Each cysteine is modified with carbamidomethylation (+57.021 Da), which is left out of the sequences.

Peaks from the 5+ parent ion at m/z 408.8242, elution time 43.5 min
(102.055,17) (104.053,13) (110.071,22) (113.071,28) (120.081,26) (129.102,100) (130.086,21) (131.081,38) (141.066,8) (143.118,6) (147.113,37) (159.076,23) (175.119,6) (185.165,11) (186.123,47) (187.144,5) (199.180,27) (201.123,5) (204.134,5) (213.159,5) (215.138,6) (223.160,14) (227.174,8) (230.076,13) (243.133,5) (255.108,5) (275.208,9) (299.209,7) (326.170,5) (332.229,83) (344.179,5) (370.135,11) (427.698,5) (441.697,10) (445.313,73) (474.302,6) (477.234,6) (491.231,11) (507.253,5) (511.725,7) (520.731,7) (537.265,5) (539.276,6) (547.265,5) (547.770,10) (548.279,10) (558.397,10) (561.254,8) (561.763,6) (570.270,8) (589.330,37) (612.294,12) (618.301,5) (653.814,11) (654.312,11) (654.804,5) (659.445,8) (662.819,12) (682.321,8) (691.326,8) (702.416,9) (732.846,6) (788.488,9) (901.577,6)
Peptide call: GTNDMKQQHVIETLIGKK
How sure: secure
Modifications: none | Monoisotopic mass: 2039.0834 Da | Error: +0.6 ppm | Matched intensity: 72% | Organism: Homo sapiens
Annotation: [(147.11, "y1 +K"), (275.21, "y2 +K"), (332.23, "y3 +G"), (445.31, "y4 +I"), (223.16, "y4++"), (558.40, "y5 +L"), (659.45, "y6 +T"), (788.49, "y7 +E"), (901.58, "y8 +I"), (159.08, "b2 +GT"), (520.73, "b9++"), (570.27, "b10++ +V"), (691.33, "b12++ +IE"), (129.10, "y1-H2O"), (130.09, "y1-NH3"), (141.07, "b2-H2O"), (255.11, "b3-H2O"), (370.14, "b4-H2O"), (511.73, "b9-H2O++"), (618.30, "b11-NH3++"), (682.32, "b12-H2O++"), (732.85, "b13-H2O++"), (131.08, "a2"), (185.17, "internal-VI-CO"), (186.12, "internal-GK"), (187.14, "internal-TL-CO"), (199.18, "internal-LI-CO"), (213.16, "internal-VI"), (215.14, "internal-TL"), (227.17, "internal-LI"), (230.08, "internal-ND"), (243.13, "internal-IE"), (299.21, "internal-IGK"), (326.17, "internal-IET-H2O"), (344.18, "internal-IET"), (102.06, "imm(E)"), (104.05, "imm(M)"), (110.07, "imm(H)")]

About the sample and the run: The biological source of the sample is Homo sapiens. The sample: material: ejaculated spermatozoa. The proteins were cleaved with trypsin. For these spectra the fragmentation method was HCD.